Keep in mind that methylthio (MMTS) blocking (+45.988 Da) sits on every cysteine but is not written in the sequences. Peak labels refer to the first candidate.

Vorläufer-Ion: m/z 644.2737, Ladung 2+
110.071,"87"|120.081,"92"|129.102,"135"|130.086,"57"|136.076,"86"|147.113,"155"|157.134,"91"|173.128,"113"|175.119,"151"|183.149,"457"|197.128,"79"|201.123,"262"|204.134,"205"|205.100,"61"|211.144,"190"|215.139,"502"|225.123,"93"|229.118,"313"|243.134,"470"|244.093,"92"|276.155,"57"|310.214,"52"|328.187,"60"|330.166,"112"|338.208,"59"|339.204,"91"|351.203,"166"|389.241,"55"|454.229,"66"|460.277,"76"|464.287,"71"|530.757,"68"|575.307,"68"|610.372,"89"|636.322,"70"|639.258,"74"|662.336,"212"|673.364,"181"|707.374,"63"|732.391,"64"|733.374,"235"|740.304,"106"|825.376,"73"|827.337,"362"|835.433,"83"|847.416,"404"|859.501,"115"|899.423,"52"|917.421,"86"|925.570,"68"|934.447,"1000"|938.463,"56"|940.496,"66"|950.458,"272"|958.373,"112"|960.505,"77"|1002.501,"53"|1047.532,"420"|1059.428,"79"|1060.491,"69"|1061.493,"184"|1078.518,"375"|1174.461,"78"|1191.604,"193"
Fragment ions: 175.119 is y1 | 639.258 is y5 | 740.304 is y6 | 827.337 is y7 | 958.373 is y8 | 1059.428 is y9 | 1174.461 is y10 | 229.118 is b2 | 330.166 is b3 | 201.123 is a2
Proposed peptides:
- LDTMSTTCVDR (prob. 99%)
Modifications: only the fixed ones
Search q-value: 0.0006
Protein match: Nuclear cap-binding protein subunit 1 (Ncbp1, Q56A27)
Taxon: Rattus norvegicus
Neutral mass: 1286.533 Da
Residues whose order the peaks leave open: T7-D10

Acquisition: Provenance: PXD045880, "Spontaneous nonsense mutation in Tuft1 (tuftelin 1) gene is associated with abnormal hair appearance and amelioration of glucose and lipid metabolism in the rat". The sample was obtained from Rattus norvegicus. Sample conditions: strain: BXH6 recombinant inbred; material: liver; genotype: wild type. The peptides result from digestion with trypsin. Measured on Orbitrap Exploris 480 (HCD).